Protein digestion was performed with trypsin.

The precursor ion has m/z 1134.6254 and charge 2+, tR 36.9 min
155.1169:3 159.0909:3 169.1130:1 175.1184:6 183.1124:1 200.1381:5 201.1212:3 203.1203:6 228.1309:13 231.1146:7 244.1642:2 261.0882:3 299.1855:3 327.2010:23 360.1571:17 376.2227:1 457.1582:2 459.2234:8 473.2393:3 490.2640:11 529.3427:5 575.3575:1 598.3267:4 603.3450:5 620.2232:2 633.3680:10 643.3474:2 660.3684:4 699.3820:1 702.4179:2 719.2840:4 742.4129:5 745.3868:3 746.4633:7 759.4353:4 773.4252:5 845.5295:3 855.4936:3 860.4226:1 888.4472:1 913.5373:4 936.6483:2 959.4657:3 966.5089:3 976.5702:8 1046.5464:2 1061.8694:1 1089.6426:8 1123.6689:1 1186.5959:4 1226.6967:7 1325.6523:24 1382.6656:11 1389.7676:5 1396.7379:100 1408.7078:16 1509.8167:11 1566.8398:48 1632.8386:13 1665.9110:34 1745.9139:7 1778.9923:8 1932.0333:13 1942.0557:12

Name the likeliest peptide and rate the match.
NLVYIVGLPLNLADEDLLQR 0.90

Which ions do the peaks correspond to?
175.1184 y1; 529.3427 y4; 888.4472 y7; 959.4657 y8; 1186.5959 y10; 1396.7379 y12; 1509.8167 y13; 1566.8398 y14; 1665.9110 y15; 1778.9923 y16; 1942.0557 y17; 228.1309 b2; 327.2010 b3; 490.2640 b4; 603.3450 b5; 702.4179 b6; 759.4353 b7; 473.2393 b4-NH3; 742.4129 b7-NH3; 855.4936 b8-NH3; 200.1381 a2; 376.2227 int LVY

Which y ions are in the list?
y1, y4, y7, y8, y10, y12, y13, y14, y15, y16 and y17.